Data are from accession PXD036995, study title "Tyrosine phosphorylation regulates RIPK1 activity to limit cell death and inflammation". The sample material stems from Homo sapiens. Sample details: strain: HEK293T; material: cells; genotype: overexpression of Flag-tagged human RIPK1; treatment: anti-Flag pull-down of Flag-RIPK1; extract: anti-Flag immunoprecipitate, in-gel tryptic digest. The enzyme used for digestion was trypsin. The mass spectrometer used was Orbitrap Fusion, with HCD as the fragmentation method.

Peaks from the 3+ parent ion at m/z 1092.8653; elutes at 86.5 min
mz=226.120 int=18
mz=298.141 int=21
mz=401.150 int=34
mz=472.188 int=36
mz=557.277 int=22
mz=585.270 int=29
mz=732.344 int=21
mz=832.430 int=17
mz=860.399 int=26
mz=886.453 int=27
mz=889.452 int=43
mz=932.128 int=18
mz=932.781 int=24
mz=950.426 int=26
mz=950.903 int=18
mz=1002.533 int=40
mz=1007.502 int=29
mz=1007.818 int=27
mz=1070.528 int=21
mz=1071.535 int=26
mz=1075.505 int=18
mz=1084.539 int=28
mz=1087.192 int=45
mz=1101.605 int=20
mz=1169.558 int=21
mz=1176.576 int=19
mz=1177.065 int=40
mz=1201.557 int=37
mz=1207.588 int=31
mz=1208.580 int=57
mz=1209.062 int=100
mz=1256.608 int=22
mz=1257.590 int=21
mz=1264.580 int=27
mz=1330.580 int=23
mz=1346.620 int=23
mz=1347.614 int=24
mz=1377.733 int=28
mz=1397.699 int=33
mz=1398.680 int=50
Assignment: QEPQPQGPPPAAGAVASYDYLVIGGGSGGLASAR and a potassium ion in place of a proton (+37.956 Da), position not fixed by the fragments (low, 40%) / something unlisted (low, 60%)
Observed mass: 3275.574 Da
Interpreted peaks: 832.430 [y10], 889.452 [y11], 1002.533 [y12], 1075.505 [y23²⁺], 1087.192 [precursor-NH3³⁺], 1101.605 [y13], 1256.608 [y27²⁺], 1377.733 [y15], 1397.699 [y30²⁺]